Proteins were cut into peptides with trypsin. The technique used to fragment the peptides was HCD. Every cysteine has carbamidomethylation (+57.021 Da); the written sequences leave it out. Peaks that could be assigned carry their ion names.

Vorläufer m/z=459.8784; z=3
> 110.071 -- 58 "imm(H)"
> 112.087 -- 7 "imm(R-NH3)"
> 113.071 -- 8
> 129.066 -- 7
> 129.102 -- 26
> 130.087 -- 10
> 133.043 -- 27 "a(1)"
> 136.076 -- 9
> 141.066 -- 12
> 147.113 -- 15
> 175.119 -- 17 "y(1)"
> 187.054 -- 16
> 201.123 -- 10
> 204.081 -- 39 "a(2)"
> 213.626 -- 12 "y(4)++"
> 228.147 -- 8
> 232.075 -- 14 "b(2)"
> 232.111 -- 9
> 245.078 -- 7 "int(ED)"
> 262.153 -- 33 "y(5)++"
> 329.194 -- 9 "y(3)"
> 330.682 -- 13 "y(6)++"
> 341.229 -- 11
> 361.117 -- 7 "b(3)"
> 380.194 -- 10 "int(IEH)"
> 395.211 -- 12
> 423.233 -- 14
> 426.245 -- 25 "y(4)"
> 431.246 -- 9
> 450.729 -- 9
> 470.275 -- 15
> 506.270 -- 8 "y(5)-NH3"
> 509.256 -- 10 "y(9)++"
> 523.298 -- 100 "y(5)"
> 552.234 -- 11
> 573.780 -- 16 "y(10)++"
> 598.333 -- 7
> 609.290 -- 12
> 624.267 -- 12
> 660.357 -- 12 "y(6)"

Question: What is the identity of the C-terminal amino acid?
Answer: R, arginine.

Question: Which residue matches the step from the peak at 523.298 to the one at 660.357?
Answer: Here the gap is 137.059, a match for histidine (H) with its residue mass of 137.059.

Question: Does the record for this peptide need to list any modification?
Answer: No reportable modification.

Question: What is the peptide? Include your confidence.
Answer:
* CAEDIEHPPPGR	high

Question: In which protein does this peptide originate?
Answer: Transgelin-3 (TAGLN3, Q9UI15, Homo sapiens), residues 38 to 49; the same sequence is also encoded elsewhere (other genes: 2).

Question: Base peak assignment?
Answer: The signal at m/z 523.298 is annotated y(5): the last 5 residues (PPPGR), charge 1+.

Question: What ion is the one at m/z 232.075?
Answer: The peak at m/z 232.075 belongs to b(2), i.e. the first 2 residues (CA), charge 1+.

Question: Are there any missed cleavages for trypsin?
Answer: No, none.